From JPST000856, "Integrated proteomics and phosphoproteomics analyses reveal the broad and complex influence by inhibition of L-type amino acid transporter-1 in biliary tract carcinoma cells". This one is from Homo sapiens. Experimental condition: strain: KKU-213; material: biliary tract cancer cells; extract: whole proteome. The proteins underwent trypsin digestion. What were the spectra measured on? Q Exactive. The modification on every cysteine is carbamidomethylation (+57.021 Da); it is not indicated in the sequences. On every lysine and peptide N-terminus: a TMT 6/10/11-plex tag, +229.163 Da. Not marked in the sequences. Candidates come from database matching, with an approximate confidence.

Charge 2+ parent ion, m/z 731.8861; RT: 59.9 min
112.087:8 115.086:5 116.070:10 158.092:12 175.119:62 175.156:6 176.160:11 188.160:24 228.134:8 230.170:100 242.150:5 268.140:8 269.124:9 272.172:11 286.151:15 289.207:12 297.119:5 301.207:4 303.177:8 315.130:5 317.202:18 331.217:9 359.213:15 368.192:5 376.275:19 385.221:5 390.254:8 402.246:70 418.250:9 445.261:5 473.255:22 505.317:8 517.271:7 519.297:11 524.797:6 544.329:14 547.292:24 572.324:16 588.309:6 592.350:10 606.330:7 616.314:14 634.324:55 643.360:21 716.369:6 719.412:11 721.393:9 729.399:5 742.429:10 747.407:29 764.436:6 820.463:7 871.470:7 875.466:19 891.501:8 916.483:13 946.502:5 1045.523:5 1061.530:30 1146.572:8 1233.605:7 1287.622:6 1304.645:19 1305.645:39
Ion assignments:
230.170,tag ion
402.246,y3
175.119,y1
634.324,b4
1061.530,b8
747.407,b5
547.292,b3
875.466,b6
317.202,b1
286.151,y2-17
616.314,b4-18
916.483,y8
289.207,a1
158.092,y1-17
719.412,a5
519.297,a3
418.250,b2
303.177,y2
390.254,a2
112.087,imm R-17
1146.572,y10
228.134,VQ internal
606.330,a4
517.271,y4
588.309,y5
716.369,y6
242.150,LQ internal
315.130,QAN(+0.98) internal
385.221,y3-17
1045.523,y9
946.502,b7
729.399,b5-18
Proposed sequence: STESLQAN(+0.98)VQR
Confidence: confident
Chemical formula: C57[13C]4H104N17[15N]O23 | Calculated monoisotopic mass: 1461.7626 Da | Mass error: -3.4 ppm | Intensity explained: 62% | Cleavages seen: 10 of 10 | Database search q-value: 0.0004 | From protein: Large ribosomal subunit protein eL13 (RPL13, P26373) | Measured neutral mass: 1461.758 Da | Order taken from the database: none